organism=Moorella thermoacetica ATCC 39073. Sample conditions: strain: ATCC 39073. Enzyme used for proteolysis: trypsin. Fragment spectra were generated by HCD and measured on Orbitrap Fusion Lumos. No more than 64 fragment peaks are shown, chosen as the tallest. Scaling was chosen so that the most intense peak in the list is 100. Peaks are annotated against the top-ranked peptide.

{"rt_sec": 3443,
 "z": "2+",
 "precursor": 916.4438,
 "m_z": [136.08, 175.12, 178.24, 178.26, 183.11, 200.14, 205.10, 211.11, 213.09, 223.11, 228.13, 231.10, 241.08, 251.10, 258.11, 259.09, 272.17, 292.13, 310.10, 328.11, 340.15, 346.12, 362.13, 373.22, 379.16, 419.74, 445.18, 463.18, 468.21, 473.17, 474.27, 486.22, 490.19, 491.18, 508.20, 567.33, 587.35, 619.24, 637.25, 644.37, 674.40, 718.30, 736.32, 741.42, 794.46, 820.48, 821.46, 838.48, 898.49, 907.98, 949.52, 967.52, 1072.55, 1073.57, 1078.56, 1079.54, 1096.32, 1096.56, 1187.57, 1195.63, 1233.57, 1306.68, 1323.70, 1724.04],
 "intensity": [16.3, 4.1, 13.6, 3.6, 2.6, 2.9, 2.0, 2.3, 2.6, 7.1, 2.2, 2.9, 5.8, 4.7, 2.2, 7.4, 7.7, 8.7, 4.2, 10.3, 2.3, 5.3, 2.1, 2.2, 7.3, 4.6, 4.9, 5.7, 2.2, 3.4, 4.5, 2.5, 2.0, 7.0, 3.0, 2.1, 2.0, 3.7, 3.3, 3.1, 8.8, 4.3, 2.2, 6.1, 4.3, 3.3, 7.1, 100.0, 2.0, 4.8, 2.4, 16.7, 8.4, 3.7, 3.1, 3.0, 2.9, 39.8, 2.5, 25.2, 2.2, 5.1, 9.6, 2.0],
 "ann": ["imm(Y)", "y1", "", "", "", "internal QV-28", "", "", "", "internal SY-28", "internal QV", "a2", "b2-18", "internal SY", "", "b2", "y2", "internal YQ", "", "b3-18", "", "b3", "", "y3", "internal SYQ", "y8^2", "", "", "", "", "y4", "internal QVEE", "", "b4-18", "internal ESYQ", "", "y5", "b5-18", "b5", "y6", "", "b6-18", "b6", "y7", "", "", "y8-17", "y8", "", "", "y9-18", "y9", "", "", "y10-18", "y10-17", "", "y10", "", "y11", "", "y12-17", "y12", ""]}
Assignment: EESYQVEEPPGITTPR (near certain, 99%)
Mods: none
Elemental formula: C79H122N20O30
Theoretical neutral mass: 1830.8636 Da
Precursor error: +5.2 ppm
Share of listed intensity explained: 77%
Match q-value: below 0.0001
Protein match: Transcriptional regulator, XRE family (Moth_1073, Q2RJK2)
Position in protein: 80-95
Protein's organism: Moorella thermoacetica
Observed mass: 1830.873 Da
Order not shown by the fragments: none